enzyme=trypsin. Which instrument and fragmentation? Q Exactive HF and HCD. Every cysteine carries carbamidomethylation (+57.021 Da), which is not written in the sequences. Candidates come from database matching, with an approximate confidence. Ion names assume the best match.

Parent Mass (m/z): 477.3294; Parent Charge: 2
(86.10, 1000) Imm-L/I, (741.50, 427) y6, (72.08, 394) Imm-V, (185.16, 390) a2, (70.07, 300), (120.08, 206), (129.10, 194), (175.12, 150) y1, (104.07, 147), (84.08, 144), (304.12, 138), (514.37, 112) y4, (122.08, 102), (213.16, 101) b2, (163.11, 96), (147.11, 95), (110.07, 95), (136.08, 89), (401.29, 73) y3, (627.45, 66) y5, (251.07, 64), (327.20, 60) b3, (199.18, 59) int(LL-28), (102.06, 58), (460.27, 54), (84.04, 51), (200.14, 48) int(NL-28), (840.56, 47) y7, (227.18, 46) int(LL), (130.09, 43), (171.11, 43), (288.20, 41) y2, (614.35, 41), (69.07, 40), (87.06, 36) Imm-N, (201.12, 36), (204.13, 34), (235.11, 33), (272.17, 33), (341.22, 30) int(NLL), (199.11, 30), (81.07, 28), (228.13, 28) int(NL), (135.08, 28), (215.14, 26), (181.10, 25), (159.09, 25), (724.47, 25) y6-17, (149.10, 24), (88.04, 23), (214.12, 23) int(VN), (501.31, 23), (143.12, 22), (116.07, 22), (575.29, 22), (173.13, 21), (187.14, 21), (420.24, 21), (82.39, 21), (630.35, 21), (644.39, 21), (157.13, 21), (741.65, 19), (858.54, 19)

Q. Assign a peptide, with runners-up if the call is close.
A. LVNLLLLR 99%